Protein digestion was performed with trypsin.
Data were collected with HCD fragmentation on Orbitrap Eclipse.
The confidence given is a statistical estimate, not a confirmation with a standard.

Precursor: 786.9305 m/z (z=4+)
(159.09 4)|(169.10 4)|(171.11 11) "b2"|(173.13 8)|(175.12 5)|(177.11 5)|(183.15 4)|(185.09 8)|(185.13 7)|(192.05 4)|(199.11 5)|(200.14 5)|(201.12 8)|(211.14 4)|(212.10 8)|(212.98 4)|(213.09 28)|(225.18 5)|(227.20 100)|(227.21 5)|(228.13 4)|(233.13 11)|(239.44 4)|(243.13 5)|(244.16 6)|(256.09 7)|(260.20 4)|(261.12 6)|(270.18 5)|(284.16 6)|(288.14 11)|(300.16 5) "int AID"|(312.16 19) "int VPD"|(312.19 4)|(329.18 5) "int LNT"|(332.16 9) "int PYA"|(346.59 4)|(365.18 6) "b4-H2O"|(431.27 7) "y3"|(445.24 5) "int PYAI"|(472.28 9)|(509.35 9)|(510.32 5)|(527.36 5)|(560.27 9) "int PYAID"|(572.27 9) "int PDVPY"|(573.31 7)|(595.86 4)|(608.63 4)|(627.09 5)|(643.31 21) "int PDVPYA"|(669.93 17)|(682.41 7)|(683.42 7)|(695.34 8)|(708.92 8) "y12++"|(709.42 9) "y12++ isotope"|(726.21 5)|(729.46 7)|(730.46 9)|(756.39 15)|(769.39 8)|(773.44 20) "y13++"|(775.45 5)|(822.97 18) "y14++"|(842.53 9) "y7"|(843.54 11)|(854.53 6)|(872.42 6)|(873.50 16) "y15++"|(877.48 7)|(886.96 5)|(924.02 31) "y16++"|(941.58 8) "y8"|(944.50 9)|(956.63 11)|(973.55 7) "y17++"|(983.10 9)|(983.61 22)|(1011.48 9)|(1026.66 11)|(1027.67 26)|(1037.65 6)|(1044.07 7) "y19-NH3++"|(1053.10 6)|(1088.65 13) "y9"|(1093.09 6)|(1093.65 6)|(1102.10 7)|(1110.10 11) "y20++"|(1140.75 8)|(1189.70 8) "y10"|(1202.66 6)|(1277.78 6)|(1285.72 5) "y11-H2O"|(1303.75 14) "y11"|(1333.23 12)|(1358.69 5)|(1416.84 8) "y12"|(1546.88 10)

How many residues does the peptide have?
29 residues in total.

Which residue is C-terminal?
Lysine, K.

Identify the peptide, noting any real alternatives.
AVPDVPYAIDGTVTTVELNTFVNALLRQK, 99%

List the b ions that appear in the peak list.
b2.

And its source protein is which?
Ribosome biogenesis protein WDR12 homolog (CG6724, Q9VKQ3), residues 22 to 50 (other genes whose proteins hold it: 1).

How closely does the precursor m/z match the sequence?
m/z (calc) = 786.9289; error = +2.0 ppm.

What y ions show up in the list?
y3, y7, y8, y9, y10, y11, y12, y13, y14, y15, y16, y17 and y20.